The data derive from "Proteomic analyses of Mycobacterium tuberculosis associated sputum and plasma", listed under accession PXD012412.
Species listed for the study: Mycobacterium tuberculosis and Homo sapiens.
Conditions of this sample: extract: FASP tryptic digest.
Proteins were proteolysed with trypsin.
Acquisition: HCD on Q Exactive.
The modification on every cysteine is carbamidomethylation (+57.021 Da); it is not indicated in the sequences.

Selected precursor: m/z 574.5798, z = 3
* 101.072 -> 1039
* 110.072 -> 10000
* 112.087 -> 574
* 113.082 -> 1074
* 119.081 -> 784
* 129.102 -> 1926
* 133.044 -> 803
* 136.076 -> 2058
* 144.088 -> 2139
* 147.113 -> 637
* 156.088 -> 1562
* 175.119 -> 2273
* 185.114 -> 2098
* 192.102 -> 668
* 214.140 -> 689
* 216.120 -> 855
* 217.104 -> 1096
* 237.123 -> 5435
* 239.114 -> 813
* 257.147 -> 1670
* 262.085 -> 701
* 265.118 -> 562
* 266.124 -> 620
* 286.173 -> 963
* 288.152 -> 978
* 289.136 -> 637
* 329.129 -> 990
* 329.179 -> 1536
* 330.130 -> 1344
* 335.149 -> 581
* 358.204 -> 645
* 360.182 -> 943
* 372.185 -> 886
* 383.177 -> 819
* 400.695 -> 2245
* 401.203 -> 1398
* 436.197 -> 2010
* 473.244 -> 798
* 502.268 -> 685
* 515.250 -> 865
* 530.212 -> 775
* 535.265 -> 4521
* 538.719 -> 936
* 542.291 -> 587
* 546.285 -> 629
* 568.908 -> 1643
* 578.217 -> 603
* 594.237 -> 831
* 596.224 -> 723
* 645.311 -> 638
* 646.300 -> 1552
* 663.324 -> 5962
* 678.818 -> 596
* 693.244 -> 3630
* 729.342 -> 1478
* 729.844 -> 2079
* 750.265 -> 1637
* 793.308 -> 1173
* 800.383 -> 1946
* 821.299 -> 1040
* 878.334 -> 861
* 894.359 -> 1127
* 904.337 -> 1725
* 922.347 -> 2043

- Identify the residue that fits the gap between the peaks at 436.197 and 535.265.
  The spacing comes out at 99.068. That corresponds to valine (V), residue mass 99.068.

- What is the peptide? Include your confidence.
  - RCTCN(deam)GATHQVTCR 99%

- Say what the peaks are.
  101.072 is imm Q; 110.072 is imm H; 112.087 is imm R-NH3; 133.044 is imm C(cam); 175.119 is y1; 239.114 is internal-TH; 262.085 is internal-CT; 266.124 is internal-HQ; 329.179 is internal-QVT; 335.149 is y2; 400.695 is y6^2; 436.197 is y3; 515.250 is y9^2; 530.212 is b9^2; 535.265 is y4; 568.908 is parent-NH3^3; 578.217 is b4; 594.237 is b10^2; 645.311 is y5-H2O; 646.300 is y5-NH3; 663.324 is y5; 693.244 is b5; 750.265 is b6; 793.308 is a7; 800.383 is y6; 821.299 is b7; 894.359 is a8; 904.337 is b8-H2O; 922.347 is b8

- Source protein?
  IgGFc-binding protein (FCGBP, Q9Y6R7, Homo sapiens), residues 823 to 836.

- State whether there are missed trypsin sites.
  The peptide has 1, after R1.